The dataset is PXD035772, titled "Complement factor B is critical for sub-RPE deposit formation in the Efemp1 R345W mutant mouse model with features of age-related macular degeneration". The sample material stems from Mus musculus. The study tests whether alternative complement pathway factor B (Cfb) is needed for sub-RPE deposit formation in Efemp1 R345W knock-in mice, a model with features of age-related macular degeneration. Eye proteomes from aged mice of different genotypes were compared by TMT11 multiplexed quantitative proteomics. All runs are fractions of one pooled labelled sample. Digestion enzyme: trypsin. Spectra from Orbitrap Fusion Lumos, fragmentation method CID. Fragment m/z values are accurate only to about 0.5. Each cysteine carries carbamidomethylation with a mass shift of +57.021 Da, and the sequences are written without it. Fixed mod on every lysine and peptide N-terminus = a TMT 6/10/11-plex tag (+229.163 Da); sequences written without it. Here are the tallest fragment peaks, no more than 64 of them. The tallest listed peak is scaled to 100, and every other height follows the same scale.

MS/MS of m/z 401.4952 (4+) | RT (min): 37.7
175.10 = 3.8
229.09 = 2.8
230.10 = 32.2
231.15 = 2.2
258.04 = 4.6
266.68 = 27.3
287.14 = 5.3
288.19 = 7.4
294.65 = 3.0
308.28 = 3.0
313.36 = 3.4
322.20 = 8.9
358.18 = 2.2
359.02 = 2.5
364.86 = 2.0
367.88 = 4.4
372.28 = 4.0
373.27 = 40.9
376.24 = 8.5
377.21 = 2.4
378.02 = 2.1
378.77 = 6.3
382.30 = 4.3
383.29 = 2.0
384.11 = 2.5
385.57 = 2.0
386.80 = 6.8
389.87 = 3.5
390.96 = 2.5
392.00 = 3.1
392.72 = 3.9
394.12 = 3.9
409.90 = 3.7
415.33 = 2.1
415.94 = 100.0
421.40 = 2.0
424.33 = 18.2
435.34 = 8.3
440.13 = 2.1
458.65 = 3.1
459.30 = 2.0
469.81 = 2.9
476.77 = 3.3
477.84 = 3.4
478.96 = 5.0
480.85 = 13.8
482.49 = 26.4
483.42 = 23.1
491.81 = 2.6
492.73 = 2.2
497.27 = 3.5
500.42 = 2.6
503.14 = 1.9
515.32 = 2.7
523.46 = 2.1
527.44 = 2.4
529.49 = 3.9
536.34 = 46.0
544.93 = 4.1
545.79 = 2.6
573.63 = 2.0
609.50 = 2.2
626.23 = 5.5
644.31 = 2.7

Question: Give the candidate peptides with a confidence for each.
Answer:
1. RAGEILSDRK (prob. 0.90)

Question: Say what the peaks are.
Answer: 266.68 -> y2^2+, 322.20 -> b4^2+, 376.24 -> y1, 377.21 -> y1 iso1, 424.33 -> y5^2+, 435.34 -> b6^2+, 480.85 -> y6^2+, 536.34 -> b8^2+

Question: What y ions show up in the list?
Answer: y1, y2, y5 and y6.

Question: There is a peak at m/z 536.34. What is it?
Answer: m/z 536.34: b8^2+, the first 8 residues (RAGEILSD), charge 2+.